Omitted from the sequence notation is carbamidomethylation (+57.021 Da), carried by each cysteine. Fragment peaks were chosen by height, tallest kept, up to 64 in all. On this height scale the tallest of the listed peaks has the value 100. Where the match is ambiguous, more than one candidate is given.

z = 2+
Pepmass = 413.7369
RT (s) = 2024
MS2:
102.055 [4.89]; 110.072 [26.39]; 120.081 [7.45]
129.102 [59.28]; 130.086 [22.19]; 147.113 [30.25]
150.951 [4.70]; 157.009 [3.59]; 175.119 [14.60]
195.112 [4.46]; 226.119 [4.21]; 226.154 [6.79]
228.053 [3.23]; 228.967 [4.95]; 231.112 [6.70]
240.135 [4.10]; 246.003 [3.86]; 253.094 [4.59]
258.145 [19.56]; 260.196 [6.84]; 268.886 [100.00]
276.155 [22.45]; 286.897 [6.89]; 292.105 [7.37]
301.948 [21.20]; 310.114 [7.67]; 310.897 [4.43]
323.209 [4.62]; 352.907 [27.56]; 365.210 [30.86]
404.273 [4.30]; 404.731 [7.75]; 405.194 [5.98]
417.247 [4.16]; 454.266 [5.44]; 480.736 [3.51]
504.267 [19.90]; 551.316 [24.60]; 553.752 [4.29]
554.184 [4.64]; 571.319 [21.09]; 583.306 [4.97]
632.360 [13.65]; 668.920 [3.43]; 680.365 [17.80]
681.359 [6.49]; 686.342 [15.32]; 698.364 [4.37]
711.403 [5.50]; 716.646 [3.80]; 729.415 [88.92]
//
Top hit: PPKVEEK, 99%
Modified residues: none; Elemental formula: C37H63N9O12; Matched intensity: 54%; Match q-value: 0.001; Measured neutral mass: 825.459 Da; Peptide ends: one end was not made by the enzyme; Order not fixed by the main ion series: none
Peak assignments: E immonium (102.055), y1-18 (129.102), y1-17 (130.086), y1 (147.113), b2 (195.112), internal PK (226.154), y2-18 (258.145), y2 (276.155), b3 (323.209), y6^2 (365.210), b4-18 (404.273), precursor-18^2 (404.731), y3 (405.194), internal PKVE (454.266), y4 (504.267), b5 (551.316), internal PKVEE (583.306), y5 (632.360), b6 (680.365), y6-18 (711.403), y6 (729.415)

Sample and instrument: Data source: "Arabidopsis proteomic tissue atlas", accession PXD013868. The analysed material came from Arabidopsis thaliana. Sample details: strain: Columbia-0; genotype: wild type. The protease here was trypsin. The instrument in this experiment was Q Exactive HF; ions were fragmented by HCD.